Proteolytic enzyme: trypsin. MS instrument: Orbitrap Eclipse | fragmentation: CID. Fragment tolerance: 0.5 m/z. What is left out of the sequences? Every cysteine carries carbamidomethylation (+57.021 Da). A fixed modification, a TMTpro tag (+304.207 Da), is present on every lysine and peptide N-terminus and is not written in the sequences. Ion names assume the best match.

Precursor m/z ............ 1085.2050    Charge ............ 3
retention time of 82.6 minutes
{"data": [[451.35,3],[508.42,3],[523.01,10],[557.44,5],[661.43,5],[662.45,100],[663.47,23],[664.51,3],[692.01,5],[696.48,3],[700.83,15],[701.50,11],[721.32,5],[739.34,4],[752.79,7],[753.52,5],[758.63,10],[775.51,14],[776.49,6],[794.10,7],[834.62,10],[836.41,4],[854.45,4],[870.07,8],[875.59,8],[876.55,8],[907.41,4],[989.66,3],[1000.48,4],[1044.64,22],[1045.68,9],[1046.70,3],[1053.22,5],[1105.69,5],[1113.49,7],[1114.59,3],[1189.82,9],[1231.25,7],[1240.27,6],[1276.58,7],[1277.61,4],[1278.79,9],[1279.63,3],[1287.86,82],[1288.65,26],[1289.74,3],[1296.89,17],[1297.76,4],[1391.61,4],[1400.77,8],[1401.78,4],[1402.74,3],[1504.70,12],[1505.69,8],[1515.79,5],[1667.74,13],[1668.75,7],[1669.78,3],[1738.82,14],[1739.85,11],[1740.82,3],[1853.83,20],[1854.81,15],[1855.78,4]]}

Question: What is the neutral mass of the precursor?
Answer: Neutral mass: 3252.593 Da; formula: (m/z − 1.00728) × 3.

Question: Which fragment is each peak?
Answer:
ion	m/z
y1	451.35
y2	508.42
y4	662.45
y5	775.51
y6	876.55
y8	1044.64
y8++	523.01
y12	1400.77
y12++	700.83
y13	1515.79
y13++	758.63
y14++	794.10
y15++	875.59
y17++	989.66
b7	1000.48
b8	1113.49
b9	1276.58
b10	1391.61
b11	1504.70
b12	1667.74
b12++	834.62
b13	1738.82
b13++	870.07
b14	1853.83
b18++	1105.69
b20++	1189.82
b22++	1296.89
b4-H2O	739.34
b21-H2O++	1231.25
b22-H2O++	1287.86
y4 M+1	663.47
y5 M+1	776.49
y8 M+1	1045.68
b8 M+1	1114.59
b9 M+1	1277.61
y12 M+1	1401.78
b11 M+1	1505.69
b12 M+1	1668.75
b13 M+1	1739.85
b14 M+1	1854.81

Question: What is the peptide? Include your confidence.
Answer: DSYSGDALYDLYADPDGSPATLPGGK
Assignment confidence: almost certain, 99%

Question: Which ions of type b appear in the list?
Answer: b7, b8, b9, b10, b11, b12, b13, b14, b18, b20 and b22.

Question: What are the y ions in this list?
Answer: y1, y2, y4, y5, y6, y8, y12, y13, y14, y15 and y17.